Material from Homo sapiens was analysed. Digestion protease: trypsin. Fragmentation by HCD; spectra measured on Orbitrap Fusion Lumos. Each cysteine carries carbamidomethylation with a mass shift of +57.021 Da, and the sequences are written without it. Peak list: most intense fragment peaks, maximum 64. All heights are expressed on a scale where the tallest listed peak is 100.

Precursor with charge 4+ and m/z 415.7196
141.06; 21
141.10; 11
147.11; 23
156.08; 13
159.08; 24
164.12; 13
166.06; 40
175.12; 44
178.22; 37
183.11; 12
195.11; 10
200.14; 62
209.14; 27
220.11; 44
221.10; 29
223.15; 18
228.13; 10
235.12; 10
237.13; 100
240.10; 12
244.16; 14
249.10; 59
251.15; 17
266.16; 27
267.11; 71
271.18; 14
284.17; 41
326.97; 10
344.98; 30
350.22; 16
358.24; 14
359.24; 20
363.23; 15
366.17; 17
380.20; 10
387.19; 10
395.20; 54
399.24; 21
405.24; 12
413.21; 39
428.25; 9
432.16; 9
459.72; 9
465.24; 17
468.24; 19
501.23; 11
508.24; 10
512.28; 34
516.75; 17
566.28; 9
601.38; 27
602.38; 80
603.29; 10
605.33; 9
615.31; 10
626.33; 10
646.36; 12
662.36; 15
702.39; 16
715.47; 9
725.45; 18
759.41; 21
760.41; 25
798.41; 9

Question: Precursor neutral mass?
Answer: Subtract 1.00728 from the m/z and multiply the result by 4: 1658.849 Da.

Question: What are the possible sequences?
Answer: VHLDKAQQNNVEHK (very strong, 99%)

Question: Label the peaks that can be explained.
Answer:
* 147.11 = y1 +K
* 284.17 = y2 +H
* 413.21 = y3 +E
* 512.28 = y4 +V
* 626.33 = y5 +N
* 237.13 = b2 +VH
* 350.22 = b3 +L
* 465.24 = b4 +D
* 266.16 = y2-H2O
* 395.20 = y3-H2O
* 566.28 = b10-NH3^2
* 209.14 = a2
* 366.17 = internal HLD

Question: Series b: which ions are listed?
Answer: b2, b3 and b4.

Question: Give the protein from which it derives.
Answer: Small ribosomal subunit protein eS7 (RPS7, P62081), residues 156 to 169.

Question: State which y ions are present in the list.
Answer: y1, y2, y3, y4 and y5.